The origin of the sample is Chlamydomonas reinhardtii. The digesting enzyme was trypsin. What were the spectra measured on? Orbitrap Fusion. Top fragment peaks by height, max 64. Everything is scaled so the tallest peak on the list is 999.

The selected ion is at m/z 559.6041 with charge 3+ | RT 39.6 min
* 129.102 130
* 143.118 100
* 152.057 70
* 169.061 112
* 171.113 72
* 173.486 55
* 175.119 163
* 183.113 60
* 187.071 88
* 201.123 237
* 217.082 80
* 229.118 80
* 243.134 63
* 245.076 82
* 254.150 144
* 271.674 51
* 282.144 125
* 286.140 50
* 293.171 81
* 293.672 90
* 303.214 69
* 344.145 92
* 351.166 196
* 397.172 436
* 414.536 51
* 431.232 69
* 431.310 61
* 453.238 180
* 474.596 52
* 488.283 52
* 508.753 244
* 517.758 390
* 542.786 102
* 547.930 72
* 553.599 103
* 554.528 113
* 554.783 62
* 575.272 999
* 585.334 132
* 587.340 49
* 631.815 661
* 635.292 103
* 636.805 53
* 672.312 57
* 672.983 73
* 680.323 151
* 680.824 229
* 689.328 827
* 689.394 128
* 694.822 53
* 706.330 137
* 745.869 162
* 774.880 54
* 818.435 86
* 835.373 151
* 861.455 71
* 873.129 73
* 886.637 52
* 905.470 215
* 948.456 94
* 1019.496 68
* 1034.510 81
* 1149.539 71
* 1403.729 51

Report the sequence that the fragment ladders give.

For the precursor at m/z 559.6041 in charge state 3+, the neutral mass is 1675.790 Da.

y ladder from the C-terminus, baseline water + proton = 19.018:
y1 175.119: +156.101 = R
y2 303.214: +128.095 = K
y3 431.310: +128.096 = K
y5 689.394: +258.084 = tentatively E + E
y6 818.435: +129.041 = E
y7 905.470: +87.035 = S
y8 1034.510: +129.040 = E
y9 1149.539: +115.029 = D
Gap from the last y ion to MH+: 527.26 = an unassigned stretch

What the steps support is (527.26 Da)DESE(258.084 Da)KKR; they leave the rest open.

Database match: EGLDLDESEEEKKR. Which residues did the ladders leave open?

Gap 527.26 -> EGLDL (527.259)
Gap 258.084 -> EE (258.085)
The whole peptide comes to 1675.790 Da, against 1675.790 measured.

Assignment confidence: very strong
Peak annotations:
143.118	GL-CO internal
169.061	b2-H2O
171.113	GL internal
175.119	y1
187.071	b2
201.123	LD-CO internal
217.082	ES internal
229.118	LD internal
245.076	DE internal
271.674	y4-H2O 2+
282.144	b3-H2O
286.140	GLD internal
303.214	y2
344.145	DLD internal
397.172	b4-H2O
431.310	y3
453.238	y7 2+
508.753	y8-H2O 2+
517.758	y8 2+
553.599	precursor-H2O 3+
575.272	y9 2+
631.815	y10 2+
680.323	y11-H2O 2+
680.824	y11-H2O 2+ M+1
689.328	y11 2+
689.394	y5
745.869	y12 2+
818.435	y6
905.470	y7
1034.510	y8
1149.539	y9